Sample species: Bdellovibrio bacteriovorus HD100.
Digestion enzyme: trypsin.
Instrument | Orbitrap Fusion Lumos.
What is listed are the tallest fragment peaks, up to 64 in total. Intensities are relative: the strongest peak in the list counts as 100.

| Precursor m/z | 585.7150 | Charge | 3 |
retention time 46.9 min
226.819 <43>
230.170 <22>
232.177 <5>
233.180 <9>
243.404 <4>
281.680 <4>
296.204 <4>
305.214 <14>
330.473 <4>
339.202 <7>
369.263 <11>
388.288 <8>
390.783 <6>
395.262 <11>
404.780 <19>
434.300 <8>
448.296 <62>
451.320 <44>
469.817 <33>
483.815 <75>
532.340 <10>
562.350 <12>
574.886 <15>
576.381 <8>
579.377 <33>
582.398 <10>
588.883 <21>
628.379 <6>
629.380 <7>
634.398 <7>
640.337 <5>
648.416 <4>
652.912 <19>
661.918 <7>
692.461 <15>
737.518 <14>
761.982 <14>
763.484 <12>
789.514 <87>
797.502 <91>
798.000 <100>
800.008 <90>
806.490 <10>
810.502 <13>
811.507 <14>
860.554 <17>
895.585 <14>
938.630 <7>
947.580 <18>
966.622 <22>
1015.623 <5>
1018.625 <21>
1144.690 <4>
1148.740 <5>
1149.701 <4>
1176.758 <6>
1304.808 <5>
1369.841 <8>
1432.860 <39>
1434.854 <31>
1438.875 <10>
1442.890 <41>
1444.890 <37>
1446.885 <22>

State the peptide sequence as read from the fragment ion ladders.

Precursor (3+) at m/z 585.7150: neutral mass 1754.123 Da.

y series from the C-terminal end, starting value H2O + H+ (19.018):
y1 451.320: +432.302 = K(+304.21)
y2 579.377: +128.057 = Q
y3 692.461: +113.084 = L/I
y4 789.514: +97.053 = P
y5 860.554: +71.040 = A
y6 947.580: +87.026 = S
y7 1018.625: +71.045 = A
Interval from the last y ion to the full peptide (MH+): 736.51 = K(+304.21) with the terminal +304.21

b series, N-terminal end first, starting from the mass of a proton (1.007):
b1 737.518: +736.511 = K(+304.21) with the terminal +304.21
b3 895.585: +158.067 = a mass that would fit A + S, or G + T
b4 966.622: +71.037 = A
b6 1176.758: +210.136 = a mass that would fit L/I + P
b7 1304.808: +128.050 = Q
From the last b ion to the whole peptide (MH+, less water): 432.31 = K(+304.21)

Sequence matched: (tmtpro)-K(tmtpro)ASAPLQK(tmtpro) (theoretical mass 1754.124 Da). Note that the steps do not separate L from I.

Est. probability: 0.99
Annotation: 281.68 y2-NH3^2, 305.21 whole tag, 339.20 internal PLQ, 369.26 b1^2, 395.26 y4^2, 404.78 b2^2, 448.30 b3^2, 451.32 y1, 483.82 b4^2, 532.34 b5^2, 562.35 y2-NH3, 579.38 y2, 588.88 b6^2, 652.91 b7^2, 692.46 y3, 737.52 b1, 789.51 y4, 860.55 y5, 895.59 b3, 938.63 a4, 947.58 y6, 966.62 b4, 1018.63 y7, 1176.76 b6, 1304.81 b7